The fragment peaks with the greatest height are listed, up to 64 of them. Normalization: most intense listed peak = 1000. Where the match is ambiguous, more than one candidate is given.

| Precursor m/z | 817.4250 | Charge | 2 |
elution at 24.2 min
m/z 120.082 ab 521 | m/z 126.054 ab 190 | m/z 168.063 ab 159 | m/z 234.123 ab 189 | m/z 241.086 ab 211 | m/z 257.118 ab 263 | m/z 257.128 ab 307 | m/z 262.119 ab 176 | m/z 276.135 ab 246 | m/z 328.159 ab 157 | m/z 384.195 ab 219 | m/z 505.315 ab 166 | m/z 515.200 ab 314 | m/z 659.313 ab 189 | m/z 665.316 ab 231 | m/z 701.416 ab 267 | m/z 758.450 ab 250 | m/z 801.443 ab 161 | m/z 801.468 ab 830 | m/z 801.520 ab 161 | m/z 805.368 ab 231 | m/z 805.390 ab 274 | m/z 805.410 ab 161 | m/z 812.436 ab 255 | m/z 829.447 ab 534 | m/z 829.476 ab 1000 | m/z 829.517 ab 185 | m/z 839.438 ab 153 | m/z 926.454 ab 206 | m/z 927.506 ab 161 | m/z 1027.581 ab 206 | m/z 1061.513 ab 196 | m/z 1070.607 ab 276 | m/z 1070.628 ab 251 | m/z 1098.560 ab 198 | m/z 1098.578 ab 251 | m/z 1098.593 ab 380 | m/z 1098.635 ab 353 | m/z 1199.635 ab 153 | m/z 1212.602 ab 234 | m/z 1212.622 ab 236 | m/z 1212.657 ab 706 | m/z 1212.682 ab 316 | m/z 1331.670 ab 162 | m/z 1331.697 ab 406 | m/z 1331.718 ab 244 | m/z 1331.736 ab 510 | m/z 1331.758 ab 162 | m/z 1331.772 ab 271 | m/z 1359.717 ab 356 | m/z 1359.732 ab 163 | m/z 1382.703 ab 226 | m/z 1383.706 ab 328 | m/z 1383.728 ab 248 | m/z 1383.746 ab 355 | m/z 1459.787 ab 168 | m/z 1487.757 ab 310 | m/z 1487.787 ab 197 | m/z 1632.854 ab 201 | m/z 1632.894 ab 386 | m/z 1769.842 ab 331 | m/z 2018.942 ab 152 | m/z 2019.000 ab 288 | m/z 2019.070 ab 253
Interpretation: AVLRFNGAPTANFQQ (99%)
Modifications: none
Elemental formula: C73H112N22O21
From protein: Beta-galactoside alpha-2,6-sialyltransferase 1 (ST6GAL1, P15907)
Residues: 207-221
Protein's organism: Homo sapiens
Observed mass: 1632.835 Da
Ions assigned:
m/z 120.082 ab 521 assignment imm. F | m/z 126.054 ab 190 assignment ? | m/z 168.063 ab 159 assignment ? | m/z 234.123 ab 189 assignment ? | m/z 241.086 ab 211 assignment ? | m/z 257.118 ab 263 assignment ? | m/z 257.128 ab 307 assignment y2-H2O+ | m/z 262.119 ab 176 assignment ? | m/z 276.135 ab 246 assignment ? | m/z 328.159 ab 157 assignment ? | m/z 384.195 ab 219 assignment ? | m/z 505.315 ab 166 assignment ? | m/z 515.200 ab 314 assignment ? | m/z 659.313 ab 189 assignment ? | m/z 665.316 ab 231 assignment ? | m/z 701.416 ab 267 assignment b6+ | m/z 758.450 ab 250 assignment ? | m/z 801.443 ab 161 assignment ? | m/z 801.468 ab 830 assignment ? | m/z 801.520 ab 161 assignment ? | m/z 805.368 ab 231 assignment ? | m/z 805.390 ab 274 assignment y7+ | m/z 805.410 ab 161 assignment ? | m/z 812.436 ab 255 assignment ? | m/z 829.447 ab 534 assignment ? | m/z 829.476 ab 1000 assignment b8+ | m/z 829.517 ab 185 assignment ? | m/z 839.438 ab 153 assignment ? | m/z 926.454 ab 206 assignment ? | m/z 927.506 ab 161 assignment ? | m/z 1027.581 ab 206 assignment b10+ | m/z 1061.513 ab 196 assignment ? | m/z 1070.607 ab 276 assignment ? | m/z 1070.628 ab 251 assignment ? | m/z 1098.560 ab 198 assignment ? | m/z 1098.578 ab 251 assignment ? | m/z 1098.593 ab 380 assignment ? | m/z 1098.635 ab 353 assignment ? | m/z 1199.635 ab 153 assignment ? | m/z 1212.602 ab 234 assignment ? | m/z 1212.622 ab 236 assignment ? | m/z 1212.657 ab 706 assignment b12+ | m/z 1212.682 ab 316 assignment ? | m/z 1331.670 ab 162 assignment ? | m/z 1331.697 ab 406 assignment ? | m/z 1331.718 ab 244 assignment ? | m/z 1331.736 ab 510 assignment a13+ | m/z 1331.758 ab 162 assignment ? | m/z 1331.772 ab 271 assignment ? | m/z 1359.717 ab 356 assignment b13+ | m/z 1359.732 ab 163 assignment ? | m/z 1382.703 ab 226 assignment ? | m/z 1383.706 ab 328 assignment ? | m/z 1383.728 ab 248 assignment ? | m/z 1383.746 ab 355 assignment ? | m/z 1459.787 ab 168 assignment a14+ | m/z 1487.757 ab 310 assignment ? | m/z 1487.787 ab 197 assignment b14+ | m/z 1632.854 ab 201 assignment ? | m/z 1632.894 ab 386 assignment ? | m/z 1769.842 ab 331 assignment ? | m/z 2018.942 ab 152 assignment ? | m/z 2019.000 ab 288 assignment ? | m/z 2019.070 ab 253 assignment ?

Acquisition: This sample is of Homo sapiens origin. Recorded for this sample: run type: fraction series; strain: IHW09043; material: HLA-homozygous B lymphoblastoid cells; medium: RPMI with 15% fetal bovine serum and sodium pyruvate; extract: HLA-DQ-bound peptides (SPVL3 antibody affinity eluate); fraction: RP-HPLC fraction 21. Protease: none. Which instrument? TripleTOF 5600.